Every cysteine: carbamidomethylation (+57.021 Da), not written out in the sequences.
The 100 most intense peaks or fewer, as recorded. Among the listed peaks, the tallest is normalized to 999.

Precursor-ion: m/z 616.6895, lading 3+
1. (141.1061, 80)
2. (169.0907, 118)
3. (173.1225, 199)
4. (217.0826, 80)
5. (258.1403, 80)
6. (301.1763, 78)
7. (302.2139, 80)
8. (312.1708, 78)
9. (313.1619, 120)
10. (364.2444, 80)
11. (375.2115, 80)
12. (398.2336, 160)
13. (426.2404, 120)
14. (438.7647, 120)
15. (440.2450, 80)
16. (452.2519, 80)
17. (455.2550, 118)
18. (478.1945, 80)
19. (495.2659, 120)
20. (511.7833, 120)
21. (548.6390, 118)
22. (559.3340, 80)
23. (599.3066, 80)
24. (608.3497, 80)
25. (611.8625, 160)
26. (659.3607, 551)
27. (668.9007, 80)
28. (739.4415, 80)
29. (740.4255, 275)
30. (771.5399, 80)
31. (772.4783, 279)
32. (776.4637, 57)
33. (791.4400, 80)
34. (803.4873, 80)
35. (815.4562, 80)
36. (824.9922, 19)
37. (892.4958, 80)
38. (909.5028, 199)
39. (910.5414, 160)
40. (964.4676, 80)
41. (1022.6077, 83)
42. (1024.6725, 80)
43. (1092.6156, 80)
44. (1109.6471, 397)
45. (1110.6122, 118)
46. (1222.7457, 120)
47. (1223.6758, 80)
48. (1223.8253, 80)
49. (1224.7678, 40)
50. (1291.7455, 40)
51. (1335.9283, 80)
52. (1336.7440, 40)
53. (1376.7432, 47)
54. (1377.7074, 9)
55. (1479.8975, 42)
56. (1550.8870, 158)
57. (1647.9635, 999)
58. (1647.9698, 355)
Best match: SLPAGSLISLHIYALHR (prob. 0.99)
Modified residues: none
Formula: C85H138N24O22
Theoretical neutral mass: 1847.0418 Da
Mass error: +2.7 ppm
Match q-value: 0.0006
Fragment annotation: [(173.12, "a2"), (312.17, "y2"), (426.24, "b5"), (455.26, "y7²⁺"), (495.27, "b6-H2O"), (511.78, "y8²⁺"), (608.35, "b7-H2O"), (611.86, "y10²⁺"), (659.36, "y5"), (739.44, "b8"), (740.43, "y13²⁺"), (772.48, "y6"), (815.46, "y15-H2O²⁺"), (892.50, "y7-NH3"), (909.50, "y7"), (1022.61, "y8"), (1092.62, "y9-NH3"), (1109.65, "y9"), (1222.75, "y10"), (1479.90, "y13"), (1550.89, "y14"), (1647.96, "y15")]

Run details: Enzymatic digestion was performed using trypsin.